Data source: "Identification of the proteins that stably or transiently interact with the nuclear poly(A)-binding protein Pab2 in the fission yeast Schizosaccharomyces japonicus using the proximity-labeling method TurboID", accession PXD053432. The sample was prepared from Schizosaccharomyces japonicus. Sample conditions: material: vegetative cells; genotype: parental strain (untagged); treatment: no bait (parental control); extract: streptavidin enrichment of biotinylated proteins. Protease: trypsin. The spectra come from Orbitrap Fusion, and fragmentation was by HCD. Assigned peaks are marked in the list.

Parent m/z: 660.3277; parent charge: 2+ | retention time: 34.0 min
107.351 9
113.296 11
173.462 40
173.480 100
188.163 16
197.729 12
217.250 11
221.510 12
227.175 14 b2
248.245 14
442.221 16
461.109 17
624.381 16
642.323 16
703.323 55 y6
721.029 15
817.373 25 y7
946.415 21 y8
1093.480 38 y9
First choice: ILFENPDENTK, strong
Mods: none; Formula: C58H90N14O21; Precursor error: +0.3 ppm; Explained intensity: 33%; Backbone bonds with an ion: 4 of 10; Protein match: 26S proteasome regulatory subunit 4 homolog (rpt2, B6JWD7); Observed mass: 1318.641 Da; Residues the ladder does not order: P6-K11